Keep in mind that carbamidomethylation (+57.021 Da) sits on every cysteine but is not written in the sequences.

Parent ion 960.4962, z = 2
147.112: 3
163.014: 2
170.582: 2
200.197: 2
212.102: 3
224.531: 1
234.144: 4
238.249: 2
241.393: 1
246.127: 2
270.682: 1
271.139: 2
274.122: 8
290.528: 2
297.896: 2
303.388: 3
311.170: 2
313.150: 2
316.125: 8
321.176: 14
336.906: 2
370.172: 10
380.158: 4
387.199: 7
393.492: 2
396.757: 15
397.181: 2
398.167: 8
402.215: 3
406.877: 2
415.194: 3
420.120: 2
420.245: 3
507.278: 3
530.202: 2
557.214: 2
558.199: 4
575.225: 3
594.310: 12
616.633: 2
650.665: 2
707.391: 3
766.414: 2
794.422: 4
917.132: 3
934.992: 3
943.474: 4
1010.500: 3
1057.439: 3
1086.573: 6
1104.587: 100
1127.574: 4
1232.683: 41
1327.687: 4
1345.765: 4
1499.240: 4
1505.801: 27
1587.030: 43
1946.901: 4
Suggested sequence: GSNGVCIKPNVSLSSVSSK - near certain
Modified residues: only the fixed ones | Molecular formula: C79H138N24O29S | Calculated mass: 1918.9782 Da | Error: -0.2 ppm | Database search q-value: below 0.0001 | Protein match: Family C56 non-peptidase homologue (C56 family) (G4VDR4) | Observed mass: 1918.978 Da | Stretches of unproven order: G1-G4, P9-V11
Peak annotations: 147.112 = y1, 234.144 = y2, 321.176 = y3, 420.245 = y4, 507.278 = y5, 594.310 = y6, 707.391 = y7, 794.422 = y8, 1104.587 = y11, 1232.683 = y12, 1345.765 = y13, 1505.801 = y14, 316.125 = b4, 415.194 = b5, 575.225 = b6, 1086.573 = y11-H2O, 397.181 = b5-H2O, 398.167 = b5-NH3, 557.214 = b6-H2O, 558.199 = b6-NH3, 387.199 = a5, 212.102 = PN internal, 246.127 = CI-CO internal, 271.139 = NGV internal, 274.122 = CI internal, 311.170 = PNV internal, 402.215 = CIK internal

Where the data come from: The sample was prepared from Schistosoma mansoni. Conditions of this sample: material: esophageal fragment of adult worm; time: adult, 45 days after mouse infection. Digestion: trypsin. Data acquired on Q Exactive HF.